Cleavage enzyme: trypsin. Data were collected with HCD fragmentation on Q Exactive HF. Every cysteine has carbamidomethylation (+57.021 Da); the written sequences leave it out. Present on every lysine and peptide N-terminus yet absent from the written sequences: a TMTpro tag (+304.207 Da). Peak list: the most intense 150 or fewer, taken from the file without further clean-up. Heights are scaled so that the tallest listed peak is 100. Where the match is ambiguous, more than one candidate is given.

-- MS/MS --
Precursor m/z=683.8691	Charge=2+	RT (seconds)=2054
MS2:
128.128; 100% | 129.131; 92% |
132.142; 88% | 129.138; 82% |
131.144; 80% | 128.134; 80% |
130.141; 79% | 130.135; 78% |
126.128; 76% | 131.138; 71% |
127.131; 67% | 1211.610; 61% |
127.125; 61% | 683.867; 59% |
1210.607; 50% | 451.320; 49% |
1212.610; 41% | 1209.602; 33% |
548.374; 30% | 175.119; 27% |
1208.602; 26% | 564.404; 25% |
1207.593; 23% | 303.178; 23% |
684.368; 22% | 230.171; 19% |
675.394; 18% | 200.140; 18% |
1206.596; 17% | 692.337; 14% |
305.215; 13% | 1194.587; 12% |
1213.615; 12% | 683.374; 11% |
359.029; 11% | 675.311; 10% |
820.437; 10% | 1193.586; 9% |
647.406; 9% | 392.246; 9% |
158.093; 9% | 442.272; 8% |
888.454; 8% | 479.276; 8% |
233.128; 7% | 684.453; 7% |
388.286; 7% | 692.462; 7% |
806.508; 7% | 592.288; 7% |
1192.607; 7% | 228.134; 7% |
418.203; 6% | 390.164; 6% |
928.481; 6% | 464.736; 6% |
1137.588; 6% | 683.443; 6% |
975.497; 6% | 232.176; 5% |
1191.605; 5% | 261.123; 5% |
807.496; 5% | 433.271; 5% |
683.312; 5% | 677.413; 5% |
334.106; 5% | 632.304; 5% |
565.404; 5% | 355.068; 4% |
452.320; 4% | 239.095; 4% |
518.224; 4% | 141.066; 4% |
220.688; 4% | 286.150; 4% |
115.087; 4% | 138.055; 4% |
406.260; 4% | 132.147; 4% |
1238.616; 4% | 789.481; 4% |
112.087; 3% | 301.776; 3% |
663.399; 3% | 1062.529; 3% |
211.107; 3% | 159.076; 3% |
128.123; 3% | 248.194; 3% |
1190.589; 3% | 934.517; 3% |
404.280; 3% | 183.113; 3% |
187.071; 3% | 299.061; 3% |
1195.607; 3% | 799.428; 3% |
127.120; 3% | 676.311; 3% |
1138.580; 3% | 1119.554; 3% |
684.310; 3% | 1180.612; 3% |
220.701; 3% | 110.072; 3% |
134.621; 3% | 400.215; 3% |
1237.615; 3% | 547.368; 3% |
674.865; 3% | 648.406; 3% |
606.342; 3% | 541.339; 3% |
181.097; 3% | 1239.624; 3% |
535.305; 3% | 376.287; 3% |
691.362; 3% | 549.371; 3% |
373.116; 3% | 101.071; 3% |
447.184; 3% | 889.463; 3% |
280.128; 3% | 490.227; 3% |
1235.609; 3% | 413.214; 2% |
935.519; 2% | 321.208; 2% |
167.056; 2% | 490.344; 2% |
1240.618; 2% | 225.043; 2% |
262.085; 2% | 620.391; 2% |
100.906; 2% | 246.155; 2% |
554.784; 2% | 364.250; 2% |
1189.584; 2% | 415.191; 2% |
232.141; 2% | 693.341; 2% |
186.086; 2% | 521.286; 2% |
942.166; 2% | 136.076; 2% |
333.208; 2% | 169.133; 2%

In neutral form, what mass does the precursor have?
1365.724 Da, where the mass equals 2 times (m/z − 1.00728).

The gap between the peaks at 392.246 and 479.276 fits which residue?
Observed 87.030, residue mass 87.032, matched to serine (S).

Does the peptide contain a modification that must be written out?
The answer is no.

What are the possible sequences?
SSPVPYEGAR, probability 0.95

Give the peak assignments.
- immonium R-NH3, 112.087
- tag reporter, 126.128
- tag reporter, 127.120
- tag reporter, 127.125
- tag reporter, 127.131
- tag reporter, 128.123
- tag reporter, 128.128
- tag reporter, 128.134
- tag reporter, 129.131
- tag reporter, 129.138
- tag reporter, 130.135
- tag reporter, 130.141
- tag reporter, 131.138
- tag reporter, 131.144
- tag reporter, 132.142
- tag reporter, 132.147
- immonium Y, 136.076
- y1-NH3, 158.093
- y1, 175.119
- y2, 246.155
- y3-NH3, 286.150
- y3, 303.178
- intact tag, 305.215
- a1, 364.250
- b1, 392.246
- y4-NH3, 415.191
- b2, 479.276
- a4, 647.406
- a4 isotope, 648.406
- precursor-H2O++, 674.865
- y6-NH3, 675.311
- b4, 675.394
- y6-NH3 isotope, 676.311
- precursor++, 683.867
- precursor++ isotope, 684.368
- y6, 692.337
- y6 isotope, 693.341
- y8, 888.454
- y8 isotope, 889.463
- y9, 975.497
- b9, 1192.607

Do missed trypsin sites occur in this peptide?
It has none.

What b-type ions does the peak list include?
b1, b2, b4 and b9.

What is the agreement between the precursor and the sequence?
Compared with the calculated m/z (683.8679), the error amounts to +1.7 ppm.

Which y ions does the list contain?
y1, y2, y3, y6, y8 and y9.